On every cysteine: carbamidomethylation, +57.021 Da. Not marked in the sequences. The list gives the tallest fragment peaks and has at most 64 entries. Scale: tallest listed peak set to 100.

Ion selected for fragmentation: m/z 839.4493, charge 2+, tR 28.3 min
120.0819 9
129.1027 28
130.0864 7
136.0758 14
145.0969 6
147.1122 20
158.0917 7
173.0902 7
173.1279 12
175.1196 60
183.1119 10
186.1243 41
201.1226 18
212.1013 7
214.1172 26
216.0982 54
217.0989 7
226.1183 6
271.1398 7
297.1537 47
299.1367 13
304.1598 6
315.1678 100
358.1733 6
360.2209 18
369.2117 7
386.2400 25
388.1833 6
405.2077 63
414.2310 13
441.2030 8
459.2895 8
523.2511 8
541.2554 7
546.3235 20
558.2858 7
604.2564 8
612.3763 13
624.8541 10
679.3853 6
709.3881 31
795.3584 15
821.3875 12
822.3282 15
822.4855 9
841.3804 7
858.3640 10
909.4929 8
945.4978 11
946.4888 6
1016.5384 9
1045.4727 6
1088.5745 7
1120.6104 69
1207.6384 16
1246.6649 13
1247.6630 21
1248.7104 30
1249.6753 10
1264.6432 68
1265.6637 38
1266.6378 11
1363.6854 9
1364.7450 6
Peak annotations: 147.11 = y1, 360.22 = y3, 459.29 = y4, 546.32 = y5, 709.39 = y6, 822.49 = y7, 909.49 = y8, 1120.61 = y10, 1207.64 = y11, 1264.64 = y12, 201.12 = b2, 315.17 = b3, 414.23 = b4, 558.29 = b6, 129.10 = y1-H2O, 130.09 = y1-NH3, 1246.66 = y12-H2O, 183.11 = b2-H2O, 297.15 = b3-H2O, 541.26 = b6-NH3, 173.13 = a2, 386.24 = a4, 186.12 = int(NV-CO), 212.10 = int(PN), 214.12 = int(NV), 216.10 = int(TN), 271.14 = int(NVG), 358.17 = int(NVGS), 136.08 = imm Y, 217.10 = int(TN) M+1
Likeliest peptide: VTNVGSPNSIYSVNVK
How sure: 0.99
PTMs: none
Mass error: +6.4 ppm
Matched intensity: 61%
Bond coverage: 12 of 15
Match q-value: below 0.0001
Measured neutral mass: 1676.884 Da
Residues whose order the peaks leave open: V1-T2, P7-N8, N14-V15

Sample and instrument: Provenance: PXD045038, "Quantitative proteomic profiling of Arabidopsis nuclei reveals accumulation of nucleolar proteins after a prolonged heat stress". Source organism: Arabidopsis thaliana. Sample conditions: strain: Col-0; material: seedling nuclei; time: 15-day-old seedlings; medium: MS medium with 1% sucrose; extract: nuclear protein extract. Proteins were digested with trypsin. Which instrument? Q Exactive Plus.